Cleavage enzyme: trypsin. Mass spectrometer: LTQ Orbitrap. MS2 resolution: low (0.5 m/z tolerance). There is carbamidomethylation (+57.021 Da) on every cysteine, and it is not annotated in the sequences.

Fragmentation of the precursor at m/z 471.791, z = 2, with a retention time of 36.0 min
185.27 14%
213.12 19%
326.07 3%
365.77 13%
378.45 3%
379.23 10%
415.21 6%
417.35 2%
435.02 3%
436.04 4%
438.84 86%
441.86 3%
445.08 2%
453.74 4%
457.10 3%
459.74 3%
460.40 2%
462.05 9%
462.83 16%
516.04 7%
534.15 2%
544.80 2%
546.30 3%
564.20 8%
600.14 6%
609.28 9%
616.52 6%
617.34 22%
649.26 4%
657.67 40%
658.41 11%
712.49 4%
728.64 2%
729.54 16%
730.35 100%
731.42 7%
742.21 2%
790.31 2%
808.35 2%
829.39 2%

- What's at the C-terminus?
  Lysine, i.e. K.

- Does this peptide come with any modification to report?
  Yes, the peptide bears a heavy SILAC label on K8.

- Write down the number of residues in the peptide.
  8 residues in total.

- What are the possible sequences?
  1. LVLTHPEK(+6.02) (99%)

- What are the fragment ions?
  a2 185.27
b2 213.12
b3 326.07
y6²⁺ 365.77
y3 379.23
y7²⁺ 415.21
precursor-H2O²⁺ 462.83
b5-H2O 546.30
b5 564.20
y5 617.34
y6-H2O 712.49
y6 730.35
y6 isotope 731.42
b7 790.31
y7 829.39

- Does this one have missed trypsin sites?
  None were missed.

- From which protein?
  Protein disulfide-isomerase A4 (Pdia4, P08003), residues 348 to 355.